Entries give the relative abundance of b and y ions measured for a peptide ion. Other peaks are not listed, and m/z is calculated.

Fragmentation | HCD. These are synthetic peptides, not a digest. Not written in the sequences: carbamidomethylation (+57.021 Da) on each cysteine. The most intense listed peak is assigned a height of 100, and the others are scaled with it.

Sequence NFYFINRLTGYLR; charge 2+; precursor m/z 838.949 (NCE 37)
175.119: 100 "y1" / 262.119: 76 "b2" /
288.203: 5 "y2" / 425.182: 75 "b3" /
508.288: 11 "y4" / 553.327: 7 "y9 2+" /
572.250: 12 "b4" / 609.336: 20 "y5" /
626.862: 6 "y10 2+" / 708.393: 10 "y11 2+" /
722.420: 26 "y6" / 781.928: 4 "y12 2+" /
955.478: 7 "b7" / 1226.632: 6 "b10" /
1389.695: 8 "b11" / 1502.779: 7 "b12"

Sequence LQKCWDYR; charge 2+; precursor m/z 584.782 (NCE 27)
175.119: 7 "y1" / 242.150: 45 "b2" /
338.182: 100 "y2" / 370.245: 4 "b3" /
453.209: 5 "y3" / 464.211: 47 "y6 2+" /
528.240: 16 "y7 2+" / 530.276: 11 "b4" /
639.289: 16 "y4" / 716.355: 3 "b5" /
799.319: 56 "y5" / 831.382: 32 "b6" /
927.414: 88 "y6" / 1055.473: 3 "y7"

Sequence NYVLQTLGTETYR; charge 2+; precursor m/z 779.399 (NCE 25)
175.119: 4 "y1" / 278.114: 59 "b2" /
338.182: 4 "y2" / 377.182: 100 "b3" /
439.230: 7 "y3" / 490.266: 20 "b4" /
534.770: 2 "y9 2+" / 568.273: 8 "y4" /
591.312: 4 "y10 2+" / 618.325: 8 "b5" /
640.846: 4 "y11 2+" / 669.320: 12 "y5" /
719.372: 10 "b6" / 722.378: 2 "y12 2+" /
726.342: 74 "y6" / 832.456: 5 "b7" /
839.426: 34 "y7" / 889.478: 2 "b8" /
940.473: 63 "y8" / 990.525: 2 "b9" /
1068.532: 63 "y9" / 1181.616: 78 "y10" /
1280.684: 29 "y11"

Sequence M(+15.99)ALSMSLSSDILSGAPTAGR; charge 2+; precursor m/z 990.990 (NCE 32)
175.119: 7 "y1" / 219.080: 56 "b2" /
232.140: 9 "y2" / 303.178: 6 "y3" /
332.164: 63 "b3" / 404.225: 3 "y4" /
419.196: 21 "b4" / 501.278: 70 "y5" /
550.236: 5 "b5" / 572.315: 10 "y6" /
629.337: 35 "y7" / 637.268: 6 "b6" /
716.369: 57 "y8" / 829.453: 45 "y9" /
837.384: 2 "b8" / 942.537: 47 "y10" /
1039.443: 3 "b10" / 1057.564: 25 "y11" /
1144.596: 45 "y12" / 1231.628: 100 "y13" /
1344.712: 39 "y14" / 1431.744: 76 "y15" /
1562.784: 28 "y16" / 1649.816: 56 "y17" /
1762.900: 6 "y18"

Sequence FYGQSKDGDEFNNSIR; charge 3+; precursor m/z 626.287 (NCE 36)
175.119: 38 "y1" / 311.139: 25 "b2" /
375.235: 29 "y3" / 489.278: 46 "y4" /
603.321: 79 "y5" / 647.805: 17 "y11 2+" /
691.321: 27 "y12 2+" / 750.389: 65 "y6" /
783.861: 48 "y14 2+" / 865.392: 35 "y15 2+" /
879.432: 54 "y7" / 994.459: 19 "y8" /
1051.480: 100 "y9" / 1127.464: 8 "b10" /
1166.507: 98 "y10" / 1294.602: 10 "y11" /
1381.634: 27 "y12"

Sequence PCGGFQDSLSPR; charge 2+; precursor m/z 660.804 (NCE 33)
175.119: 6 "y1" / 258.091: 64 "b2" /
272.172: 25 "y2" / 315.112: 14 "b3" /
359.204: 24 "y3" / 372.134: 12 "b4" /
472.288: 7 "y4" / 519.202: 6 "b5" /
559.320: 48 "y5" / 612.277: 14 "y11 2+" /
647.261: 4 "b6" / 674.347: 31 "y6" /
762.288: 7 "b7" / 802.405: 30 "y7" /
949.474: 13 "y8" / 1006.495: 21 "y9" /
1049.436: 1 "b10" / 1063.517: 100 "y10" /
1223.547: 51 "y11"

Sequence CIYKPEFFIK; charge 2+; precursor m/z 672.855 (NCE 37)
147.113: 69 "y1" / 260.197: 29 "y2" /
274.122: 100 "b2" / 407.265: 17 "y3" /
437.185: 20 "b3" / 454.766: 4 "y7 2+" /
554.334: 24 "y4" / 565.280: 4 "b4" /
683.376: 6 "y5" / 780.429: 100 "y6" /
791.376: 6 "b6" / 908.524: 20 "y7" /
938.444: 16 "b7" / 1071.587: 31 "y8" /
1085.512: 11 "b8"